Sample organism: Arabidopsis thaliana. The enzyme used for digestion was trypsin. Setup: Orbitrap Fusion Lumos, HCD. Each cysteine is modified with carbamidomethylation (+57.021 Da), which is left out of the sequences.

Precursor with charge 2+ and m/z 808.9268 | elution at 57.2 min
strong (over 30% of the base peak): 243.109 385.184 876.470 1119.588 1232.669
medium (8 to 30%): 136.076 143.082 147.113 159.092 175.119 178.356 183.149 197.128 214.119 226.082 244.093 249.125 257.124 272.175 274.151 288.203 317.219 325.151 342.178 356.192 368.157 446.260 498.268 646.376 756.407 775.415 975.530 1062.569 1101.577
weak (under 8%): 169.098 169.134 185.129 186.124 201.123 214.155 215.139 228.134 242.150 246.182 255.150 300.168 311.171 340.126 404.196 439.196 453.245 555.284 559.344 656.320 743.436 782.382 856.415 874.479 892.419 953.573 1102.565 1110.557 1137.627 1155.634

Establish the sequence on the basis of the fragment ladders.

The precursor at m/z 808.9268, charge 2+, has a neutral mass of 1615.839 Da.

With water plus a proton (19.018) as the starting point, the y ladder from the C-terminus reads:
y1 147.113: +128.095 = K
y2 246.182: +99.069 = V
y3 317.219: +71.037 = A
y4 446.260: +129.041 = E
y5 559.344: +113.084 = L/I
y6 646.376: +87.032 = S
y7 775.415: +129.039 = E
y8 876.470: +101.055 = T
y9 975.530: +99.060 = V
y10 1062.569: +87.039 = S
y11 1119.588: +57.019 = G
y12 1232.669: +113.081 = L/I
From the end of the y ladder to the whole peptide (MH+): 384.18 = residues not identified by this step

The b ladder begins at 1.007 (a proton) and is read from the N-terminus:
b ion 143.082: +142.075 = a gap consistent with A + A
b ion 257.124: +114.042 = N
b ion 385.184: +128.060 = Q
b ion 498.268: +113.084 = L/I
b ion 555.284: +57.016 = G

Putting the steps together: [142.075 Da]NQLGSVTESLEAVK. This is not a full sequence. Read L as L or I.

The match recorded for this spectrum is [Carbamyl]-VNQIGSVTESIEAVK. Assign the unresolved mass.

Gap 142.075 -> [Carbamyl]-V (142.074)
Total: 1615.842 Da calculated, 1615.839 Da from the precursor.

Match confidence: 85%
Annotation: 143.082 is b1; 147.113 is y1; 201.123 is int VT; 214.155 is int QI-CO; 242.150 is int QI; 243.109 is int NQ; 246.182 is y2; 257.124 is b2; 317.219 is y3; 356.192 is int NQI; 368.157 is b3-NH3; 385.184 is b3; 446.260 is y4; 498.268 is b4; 555.284 is b5; 559.344 is y5; 646.376 is y6; 775.415 is y7; 876.470 is y8; 975.530 is y9; 1062.569 is y10; 1101.577 is y11-H2O; 1102.565 is y11-NH3; 1119.588 is y11; 1232.669 is y12